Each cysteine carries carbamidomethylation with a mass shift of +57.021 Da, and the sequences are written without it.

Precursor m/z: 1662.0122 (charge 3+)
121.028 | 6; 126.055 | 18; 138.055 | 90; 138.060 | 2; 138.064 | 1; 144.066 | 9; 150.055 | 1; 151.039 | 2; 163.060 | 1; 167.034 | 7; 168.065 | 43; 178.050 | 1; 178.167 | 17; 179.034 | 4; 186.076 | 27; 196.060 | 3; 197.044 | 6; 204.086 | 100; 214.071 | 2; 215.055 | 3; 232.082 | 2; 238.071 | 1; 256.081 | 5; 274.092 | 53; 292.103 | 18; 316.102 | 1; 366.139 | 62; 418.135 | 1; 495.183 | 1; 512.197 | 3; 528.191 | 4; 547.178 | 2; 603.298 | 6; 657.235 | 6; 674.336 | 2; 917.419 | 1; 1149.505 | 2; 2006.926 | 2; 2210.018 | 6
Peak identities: 603.298 = y5 | 674.336 = y6 +A | 917.419 = y8 +NE | 1149.505 = y10 +TM | 138.055 = HexNAc fragment | 144.066 = HexNAc fragment | 168.065 = HexNAc-2H2O | 186.076 = HexNAc-H2O | 204.086 = HexNAc | 274.092 = NeuAc-H2O | 292.103 = NeuAc | 366.139 = HexHexNAc | 512.197 = HexHexNAcFuc | 528.191 = Hex2HexNAc | 657.235 = HexHexNAcNeuAc | 2006.926 = Y0 | 2210.018 = Y1
Peptide: AVISMLNETMNEAPEETK carrying about 2977 Da of N-glycan of unsettled composition
Probability correct: 0.90

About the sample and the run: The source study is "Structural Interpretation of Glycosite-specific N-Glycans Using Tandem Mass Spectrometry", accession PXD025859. Sample conditions: organism: Mus musculus; material: brain; treatment: untreated; extract: C18 desalting, MAX then HILIC glycopeptide enrichment. Protease for the digest: trypsin. Spectra from Orbitrap Fusion Lumos, fragmentation method HCD.